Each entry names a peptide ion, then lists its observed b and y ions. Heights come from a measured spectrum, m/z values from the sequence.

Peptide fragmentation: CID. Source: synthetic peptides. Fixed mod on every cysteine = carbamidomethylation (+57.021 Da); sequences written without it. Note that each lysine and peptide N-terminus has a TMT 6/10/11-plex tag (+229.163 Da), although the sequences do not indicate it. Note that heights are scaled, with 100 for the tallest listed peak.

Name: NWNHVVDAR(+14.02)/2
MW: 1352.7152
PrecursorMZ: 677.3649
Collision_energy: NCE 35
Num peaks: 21
260.172 56 y2
344.213 4 b1
375.199 1 y3
391.201 8 b4(2+)
412.722 1 y7(2+)
440.735 7 b5(2+)
474.267 1 y4
490.269 3 b6(2+)
530.292 4 b2
547.783 14 b7(2+)
573.336 2 y5
583.301 4 b8(2+)
644.335 10 b3
710.394 4 y6
781.394 9 b4
824.437 4 y7
880.463 8 b5
979.531 5 b6
1010.517 5 y8
1094.558 100 b7
1165.595 4 b8

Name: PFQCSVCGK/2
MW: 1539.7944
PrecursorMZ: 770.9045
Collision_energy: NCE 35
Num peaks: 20
327.223 2 b1
346.702 1 y4(2+)
376.276 43 y1
433.297 40 y2
470.233 1 y6(2+)
474.291 38 b2
534.262 4 y7(2+)
593.328 100 y3
602.350 70 b3
607.797 3 y8(2+)
692.396 68 y4
762.381 23 b4
779.428 40 y5
849.413 40 b5
939.459 91 y6
948.481 52 b6
1067.518 43 y7
1108.512 30 b7
1165.533 28 b8
1214.586 25 y8

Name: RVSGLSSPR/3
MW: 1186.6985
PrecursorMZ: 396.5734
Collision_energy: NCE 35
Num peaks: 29
136.589 2 y2(2+)
175.119 30 y1
193.639 14 b1(2+)
223.622 2 y4(2+)
243.174 6 b2(2+)
272.172 26 y2
280.164 4 y5(2+)
286.690 10 b3(2+)
308.674 4 y6(2+)
315.200 13 b4(2+)
352.190 5 y7(2+)
359.204 26 y3
371.742 21 b5(2+)
386.271 78 b1
401.725 5 y8(2+)
415.258 29 b6(2+)
446.236 97 y4
458.774 100 b7(2+)
485.340 4 b2
507.301 30 b8(2+)
559.320 14 y5
572.372 1 b3
616.341 15 y6
629.393 2 b4
703.373 9 y7
742.477 3 b5
802.442 3 y8
829.509 3 b6
916.541 2 b7

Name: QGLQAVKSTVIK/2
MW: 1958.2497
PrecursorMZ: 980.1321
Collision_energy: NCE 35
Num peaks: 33
358.229 14 b1
376.276 81 y1
415.250 14 b2
489.360 57 y2
528.334 21 b3
567.387 3 y6(2+)
588.428 17 y3
592.382 15 b7(2+)
616.921 6 y7(2+)
635.898 7 b8(2+)
652.439 7 y8(2+)
656.393 70 b4
686.422 24 b9(2+)
689.476 17 y4
716.469 25 y9(2+)
727.430 44 b5
735.956 30 b10(2+)
773.011 24 y10(2+)
776.508 49 y5
792.498 91 b11(2+)
801.521 77 y11(2+)
826.498 54 b6
1133.766 76 y6
1183.756 47 b7
1232.834 27 y7
1270.788 24 b8
1303.871 42 y8
1371.836 37 b9
1431.930 24 y9
1470.904 81 b10
1545.014 4 y10
1583.989 100 b11
1602.035 40 y11

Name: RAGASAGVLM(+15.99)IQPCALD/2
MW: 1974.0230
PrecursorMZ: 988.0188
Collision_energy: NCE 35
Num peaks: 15
575.249 48 y5
700.898 14 b12(2+)
703.308 5 y6
743.436 5 b6
800.458 5 b7
816.392 10 y7
829.439 24 b14(2+)
864.958 67 b15(2+)
899.526 19 b8
921.500 100 b16(2+)
963.427 5 y8
1012.610 14 b9
1159.646 10 b10
1272.730 19 b11
1400.788 81 b12

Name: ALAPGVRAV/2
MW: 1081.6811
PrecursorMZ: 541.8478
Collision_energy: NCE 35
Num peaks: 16
189.123 1 y2
299.687 3 y6(2+)
301.207 28 b1
345.224 2 y3
414.291 34 b2
444.293 2 y4
447.790 100 b7(2+)
483.308 17 b8(2+)
485.328 85 b3
501.314 2 y5
582.381 2 b4
598.367 57 y6
639.403 21 b5
669.404 35 y7
738.471 27 b6
782.488 49 y8

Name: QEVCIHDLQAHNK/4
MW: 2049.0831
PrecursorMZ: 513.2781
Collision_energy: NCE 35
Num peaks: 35
209.797 1 y3(3+)
313.857 3 y6(3+)
314.192 23 y3(2+)
349.711 8 y4(2+)
352.200 2 y7(3+)
358.229 5 b1
376.276 28 y1
397.886 56 y8(3+)
435.581 14 y9(3+)
470.282 31 y6(2+)
487.271 42 b2
488.924 8 y10(3+)
490.319 100 y2
498.760 17 b6(2+)
520.931 11 b11(3+)
521.947 32 y11(3+)
527.796 43 y7(2+)
556.274 39 b7(2+)
558.945 23 b12(3+)
564.961 18 y12(3+)
586.340 31 b3
596.325 76 y8(2+)
612.816 19 b8(2+)
627.378 14 y3
652.867 36 y9(2+)
676.845 58 b9(2+)
698.415 9 y4
712.364 54 b10(2+)
732.883 13 y10(2+)
746.370 28 b4
780.893 2 b11(2+)
782.417 1 y11(2+)
826.473 2 y5
859.455 25 b5
939.557 2 y6

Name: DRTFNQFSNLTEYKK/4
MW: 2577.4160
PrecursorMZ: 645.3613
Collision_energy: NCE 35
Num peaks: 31
345.197 12 b1
367.270 4 y2(2+)
376.276 20 y1
432.232 8 b5(2+)
448.802 76 y3(2+)
496.262 32 b6(2+)
513.323 24 y4(2+)
563.847 80 y5(2+)
569.796 28 b7(2+)
602.346 4 b3
613.312 28 b8(2+)
620.389 36 y6(2+)
670.333 60 b9(2+)
677.411 32 y7(2+)
720.927 100 y8(2+)
726.875 36 b10(2+)
733.534 8 y2
735.056 32 b14(3+)
745.416 32 y14(3+)
749.414 4 b4
777.399 28 b11(2+)
794.461 52 y9(2+)
841.920 44 b12(2+)
858.490 12 y10(2+)
896.597 4 y3
923.452 8 b13(2+)
989.046 8 y12(2+)
991.516 8 b6
1025.640 8 y4
1039.570 8 y13(2+)
1126.687 8 y5

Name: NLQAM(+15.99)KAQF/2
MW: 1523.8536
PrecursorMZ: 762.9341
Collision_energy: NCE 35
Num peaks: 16
344.213 15 b1
457.297 16 b2
470.760 7 y6(2+)
534.789 5 y7(2+)
580.847 18 b6(2+)
585.356 24 b3
616.365 37 b7(2+)
656.393 18 b4
680.395 100 b8(2+)
722.440 65 y4
803.428 4 b5
869.475 6 y5
940.512 11 y6
1068.571 10 y7
1181.655 6 y8
1231.723 8 b7

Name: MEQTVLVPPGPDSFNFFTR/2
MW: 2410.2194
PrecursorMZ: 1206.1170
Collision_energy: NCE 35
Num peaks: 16
490.253 2 b2
618.312 3 b3
691.330 1 y12(2+)
719.360 7 b4
818.428 18 b5
918.447 13 y7
931.512 50 b6
1030.580 83 b7
1130.526 1 y9
1187.548 8 y10
1284.601 5 y11
1381.654 100 y12
1480.722 6 y13
1593.806 6 y14
1692.874 1 y15
1793.922 1 y16

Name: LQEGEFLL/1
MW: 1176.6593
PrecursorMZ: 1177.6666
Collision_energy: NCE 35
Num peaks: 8
343.254 3 b1
471.313 11 b2
600.355 19 b3
657.377 9 b4
786.419 59 b5
835.420 2 y7
933.488 86 b6
1046.572 100 b7

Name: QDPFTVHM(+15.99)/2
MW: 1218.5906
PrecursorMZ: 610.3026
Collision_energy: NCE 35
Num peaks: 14
303.112 26 y2
358.229 2 b1
402.181 5 y3
473.256 100 b2
503.228 5 y4
527.780 88 b7(2+)
570.308 14 b3
650.297 1 y5
717.377 7 b4
747.349 67 y6
818.425 13 b5
862.376 2 y7
917.493 65 b6
1054.552 18 b7